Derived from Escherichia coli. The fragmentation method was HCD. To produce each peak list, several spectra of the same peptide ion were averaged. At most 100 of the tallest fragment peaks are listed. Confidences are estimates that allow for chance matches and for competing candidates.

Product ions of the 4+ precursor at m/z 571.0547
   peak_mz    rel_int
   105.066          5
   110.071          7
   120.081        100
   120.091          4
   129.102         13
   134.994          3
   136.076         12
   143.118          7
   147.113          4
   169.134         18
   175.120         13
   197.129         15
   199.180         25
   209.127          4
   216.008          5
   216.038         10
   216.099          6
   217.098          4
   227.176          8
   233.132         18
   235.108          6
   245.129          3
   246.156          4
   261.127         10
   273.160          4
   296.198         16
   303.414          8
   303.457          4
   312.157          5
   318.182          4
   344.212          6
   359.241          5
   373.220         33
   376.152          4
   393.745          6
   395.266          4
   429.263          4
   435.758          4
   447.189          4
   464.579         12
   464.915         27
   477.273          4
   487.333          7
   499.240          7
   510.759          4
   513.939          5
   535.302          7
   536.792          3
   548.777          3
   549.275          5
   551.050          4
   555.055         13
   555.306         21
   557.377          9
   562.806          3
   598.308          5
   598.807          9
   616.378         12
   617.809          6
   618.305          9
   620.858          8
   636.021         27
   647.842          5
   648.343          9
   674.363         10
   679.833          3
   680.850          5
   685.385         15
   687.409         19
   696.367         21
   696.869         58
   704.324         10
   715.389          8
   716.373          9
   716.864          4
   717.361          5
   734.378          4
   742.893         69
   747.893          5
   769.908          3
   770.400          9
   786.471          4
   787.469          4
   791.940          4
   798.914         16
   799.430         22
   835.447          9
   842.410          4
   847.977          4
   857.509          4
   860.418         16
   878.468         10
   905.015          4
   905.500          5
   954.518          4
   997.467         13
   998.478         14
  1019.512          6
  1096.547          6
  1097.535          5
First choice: M[Oxidation]LDPNLLRNEPDAVAEKLAR (99%)
Modified residues: oxidation on M1
Molecular formula: C97H165N29O32S
Theoretical neutral mass: 2280.1896 Da
From protein: Serine--tRNA ligase (serS, P0A8L1)
Marked peaks: 175.120 = y1+; 197.129 = b2-CH4SO+; 233.132 = a2+; 246.156 = y2+; 261.127 = b2+; 312.157 = b3-CH4SO+; 344.212 = y6++; 359.241 = y3+; 376.152 = b3+; 393.745 = y7++; 429.263 = y8++; 477.273 = y17++++; 487.333 = y4+; 535.302 = y10++; 555.055 = parent-CH4SO++++; 555.306 = parent-CH4SO++++ isotope; 616.378 = y5+; 636.021 = y17+++; 647.842 = y12-H2O++; 648.343 = y12-NH3++; 674.363 = y18+++; 687.409 = y6+; 704.324 = b12-NH3++; 786.471 = y7+; 847.977 = y15++; 857.509 = y8+; 905.015 = y16++; 954.518 = y9-H2O+